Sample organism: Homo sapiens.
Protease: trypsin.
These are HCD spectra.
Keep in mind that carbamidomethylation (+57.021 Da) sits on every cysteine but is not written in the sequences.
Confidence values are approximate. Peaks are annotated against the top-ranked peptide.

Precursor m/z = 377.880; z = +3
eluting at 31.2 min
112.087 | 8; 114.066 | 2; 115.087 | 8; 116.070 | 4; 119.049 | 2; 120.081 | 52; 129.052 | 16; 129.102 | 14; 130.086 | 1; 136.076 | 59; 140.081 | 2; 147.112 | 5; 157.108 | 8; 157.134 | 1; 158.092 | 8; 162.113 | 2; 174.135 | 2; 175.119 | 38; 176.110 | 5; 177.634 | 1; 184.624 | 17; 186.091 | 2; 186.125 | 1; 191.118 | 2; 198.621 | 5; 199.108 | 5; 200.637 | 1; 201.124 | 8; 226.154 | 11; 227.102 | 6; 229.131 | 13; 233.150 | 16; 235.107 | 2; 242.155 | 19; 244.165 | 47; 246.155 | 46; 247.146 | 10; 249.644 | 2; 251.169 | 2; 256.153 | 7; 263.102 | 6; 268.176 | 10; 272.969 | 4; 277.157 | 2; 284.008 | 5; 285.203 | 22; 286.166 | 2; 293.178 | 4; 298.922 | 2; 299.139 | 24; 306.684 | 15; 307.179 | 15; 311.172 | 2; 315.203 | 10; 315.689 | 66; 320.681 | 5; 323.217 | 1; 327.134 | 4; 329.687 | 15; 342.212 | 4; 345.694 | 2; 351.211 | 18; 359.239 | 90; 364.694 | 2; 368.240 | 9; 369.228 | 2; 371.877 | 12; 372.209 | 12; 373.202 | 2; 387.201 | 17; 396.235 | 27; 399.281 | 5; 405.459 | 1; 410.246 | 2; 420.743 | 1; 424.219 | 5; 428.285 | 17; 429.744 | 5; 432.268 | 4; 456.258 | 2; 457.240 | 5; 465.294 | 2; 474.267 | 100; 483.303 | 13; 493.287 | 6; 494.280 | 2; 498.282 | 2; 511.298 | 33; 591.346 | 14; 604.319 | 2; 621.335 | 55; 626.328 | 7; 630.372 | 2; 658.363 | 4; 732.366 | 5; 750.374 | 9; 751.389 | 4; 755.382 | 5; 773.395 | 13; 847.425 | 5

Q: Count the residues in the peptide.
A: Peptide length = 9 residues.

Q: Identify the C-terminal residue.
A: R (arginine).

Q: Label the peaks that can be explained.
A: 175.119 = y1, 246.155 = y2, 359.239 = y3, 474.267 = y4, 621.335 = y5, 311.172 = y5++, 750.374 = y6, 847.425 = y7, 424.219 = y7++, 285.203 = b2, 511.298 = b4, 256.153 = b4++, 658.363 = b5, 329.687 = b5++, 773.395 = b6, 387.201 = b6++, 157.108 = y1-H2O, 158.092 = y1-NH3, 229.131 = y2-NH3, 342.212 = y3-NH3, 456.258 = y4-H2O, 457.240 = y4-NH3, 732.366 = y6-H2O, 268.176 = b2-NH3, 493.287 = b4-H2O, 247.146 = b4-H2O++, 320.681 = b5-H2O++, 755.382 = b6-H2O, 483.303 = a4, 630.372 = a5, 371.877 = precursor-H2O+++, 199.108 = internal PE-CO, 226.154 = internal KP, 227.102 = internal PE, 235.107 = internal FD-CO, 263.102 = internal FD, 112.087 = imm(R-NH3), 120.081 = imm(F), 372.209 = precursor-H2O+++ isotope

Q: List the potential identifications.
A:
1) RKPEFDIAR - 99%